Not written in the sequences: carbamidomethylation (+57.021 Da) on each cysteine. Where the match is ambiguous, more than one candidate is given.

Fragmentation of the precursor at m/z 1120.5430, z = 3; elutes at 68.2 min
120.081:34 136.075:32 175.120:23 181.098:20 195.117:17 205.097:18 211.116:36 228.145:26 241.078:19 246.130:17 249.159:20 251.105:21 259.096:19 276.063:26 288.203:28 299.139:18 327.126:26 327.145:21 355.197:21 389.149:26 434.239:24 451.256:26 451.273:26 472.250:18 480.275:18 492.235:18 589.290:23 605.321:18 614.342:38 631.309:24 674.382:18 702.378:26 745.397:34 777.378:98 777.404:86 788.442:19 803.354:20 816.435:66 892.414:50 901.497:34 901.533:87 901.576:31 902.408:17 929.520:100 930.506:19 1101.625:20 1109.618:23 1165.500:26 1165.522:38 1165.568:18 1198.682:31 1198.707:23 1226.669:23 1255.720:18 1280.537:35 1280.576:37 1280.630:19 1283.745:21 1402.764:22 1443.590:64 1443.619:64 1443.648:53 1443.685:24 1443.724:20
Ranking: {"ARPPPPEALPTVGFEEEVYDCLDYYYLR": 0.99}
Mods: only the fixed ones
Chemical formula: C155H223N35O47S
Monoisotopic mass: 3358.5856 Da
Intensity explained: 44%
Bond coverage: 14 of 27
Source protein: Nuclear protein 2 (Nupr2, Q497P3)
Protein positions: 16-43
Organism: Mus musculus
Observed mass: 3358.607 Da
Labelled peaks: 120.081: imm(F); 136.075: imm(Y); 175.120: y1; 211.116: b2-NH3; 228.145: b2; 288.203: y2; 355.197: internal PTVG; 389.149: internal DCL; 434.239: y3-NH3; 451.273: y3; 614.342: y4; 631.309: internal PTVGFE; 745.397: b7; 777.404: y5; 788.442: a8; 816.435: b8; 892.414: y6; 929.520: b9; 1109.618: b11-H2O; 1165.522: y8; 1226.669: b12; 1280.576: y9; 1443.619: y10

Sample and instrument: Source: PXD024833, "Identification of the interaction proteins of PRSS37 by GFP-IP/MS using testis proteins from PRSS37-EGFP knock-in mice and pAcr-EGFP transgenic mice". Species of origin: Mus musculus. Sample details: material: testis; genotype: PRSS37-EGFP knock-in heterozygous; extract: anti-GFP immunoprecipitation. Digested with trypsin. Analysis was carried out on TripleTOF 5600.